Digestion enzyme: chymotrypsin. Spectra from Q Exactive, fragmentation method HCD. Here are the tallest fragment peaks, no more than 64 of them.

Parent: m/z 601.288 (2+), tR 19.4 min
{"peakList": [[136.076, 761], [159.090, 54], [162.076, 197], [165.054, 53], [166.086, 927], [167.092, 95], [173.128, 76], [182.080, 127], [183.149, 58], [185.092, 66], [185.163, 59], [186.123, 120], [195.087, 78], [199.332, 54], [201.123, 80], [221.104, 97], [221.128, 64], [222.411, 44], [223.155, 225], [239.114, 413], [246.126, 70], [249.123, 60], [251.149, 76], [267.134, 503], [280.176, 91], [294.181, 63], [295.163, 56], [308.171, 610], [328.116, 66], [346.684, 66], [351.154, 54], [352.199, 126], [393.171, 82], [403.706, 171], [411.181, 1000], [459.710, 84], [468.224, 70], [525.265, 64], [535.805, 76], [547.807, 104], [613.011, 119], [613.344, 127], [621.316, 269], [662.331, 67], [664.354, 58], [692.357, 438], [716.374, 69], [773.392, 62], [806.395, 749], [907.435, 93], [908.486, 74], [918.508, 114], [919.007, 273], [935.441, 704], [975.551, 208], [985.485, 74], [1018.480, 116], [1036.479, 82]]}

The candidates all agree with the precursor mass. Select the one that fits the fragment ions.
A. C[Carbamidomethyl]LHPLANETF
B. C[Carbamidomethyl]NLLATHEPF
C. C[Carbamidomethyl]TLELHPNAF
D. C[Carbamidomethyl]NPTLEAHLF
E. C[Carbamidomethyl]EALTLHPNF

Answer A: C[Carbamidomethyl]LHPLANETF. Match counts for b and y ions: 11 for A, 2 for B, 2 for C, 2 for D and 2 for E.

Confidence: almost certain
What each peak is:
b3	411.181
y1	166.086
b7	806.395
b8	935.441
y2	267.134
b6	692.357
b5	621.316
internal LH-CO	223.155
b7++	403.706
b9-H2O	1018.480
b8-NH3++	459.710
b9	1036.479
b3-H2O	393.171
internal LH	251.149
b8++	468.224
a2	246.126
b6++	346.684
internal PLANE	525.265
y7-H2O	773.392
y2-H2O	249.123